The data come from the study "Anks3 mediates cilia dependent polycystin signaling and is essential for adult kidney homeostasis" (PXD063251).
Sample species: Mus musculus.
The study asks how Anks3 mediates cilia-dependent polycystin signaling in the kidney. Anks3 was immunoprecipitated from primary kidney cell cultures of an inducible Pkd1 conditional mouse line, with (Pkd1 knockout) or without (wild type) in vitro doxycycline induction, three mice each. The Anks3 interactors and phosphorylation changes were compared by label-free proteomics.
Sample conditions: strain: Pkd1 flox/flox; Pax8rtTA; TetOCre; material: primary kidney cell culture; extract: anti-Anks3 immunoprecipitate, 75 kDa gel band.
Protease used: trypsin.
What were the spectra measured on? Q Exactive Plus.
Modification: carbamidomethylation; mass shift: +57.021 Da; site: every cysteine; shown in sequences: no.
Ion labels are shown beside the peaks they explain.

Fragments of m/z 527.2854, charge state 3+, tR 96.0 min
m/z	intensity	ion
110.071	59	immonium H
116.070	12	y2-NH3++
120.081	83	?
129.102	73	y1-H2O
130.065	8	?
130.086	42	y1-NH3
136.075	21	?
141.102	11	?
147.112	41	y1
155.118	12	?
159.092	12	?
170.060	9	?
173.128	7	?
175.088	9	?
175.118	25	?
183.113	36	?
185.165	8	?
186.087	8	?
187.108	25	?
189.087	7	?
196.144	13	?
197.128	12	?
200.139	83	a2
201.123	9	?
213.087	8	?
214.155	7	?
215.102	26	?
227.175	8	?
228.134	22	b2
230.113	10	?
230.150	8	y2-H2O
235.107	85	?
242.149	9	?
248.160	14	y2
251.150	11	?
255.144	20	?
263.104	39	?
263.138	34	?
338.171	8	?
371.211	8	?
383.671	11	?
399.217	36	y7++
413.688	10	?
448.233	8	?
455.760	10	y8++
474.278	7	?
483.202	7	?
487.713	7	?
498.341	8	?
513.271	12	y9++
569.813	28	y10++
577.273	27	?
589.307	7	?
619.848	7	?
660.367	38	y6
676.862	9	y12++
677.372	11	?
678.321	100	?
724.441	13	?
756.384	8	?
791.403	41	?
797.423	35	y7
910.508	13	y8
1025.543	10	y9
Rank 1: NLDVLDLHGNQITK
Confidence in the match: high
Could also be: none
Elemental formula: C68H114N20O23
Theoretical neutral mass: 1578.8366 Da
Precursor mass error: -1.4 ppm
Explained intensity: 39%
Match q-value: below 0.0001
Protein: Leucine-rich repeat-containing protein 49 (Lrrc49, Q91YK0)
Species: Mus musculus
Stretches of unproven order: N1-L2, D3-V4, G9-I12
Looks chimeric with: DFITEICR/2 at m/z 527.26, with y1 175.118, b2 263.104, y3 448.233, y4 577.273, y5 678.321, y6 791.403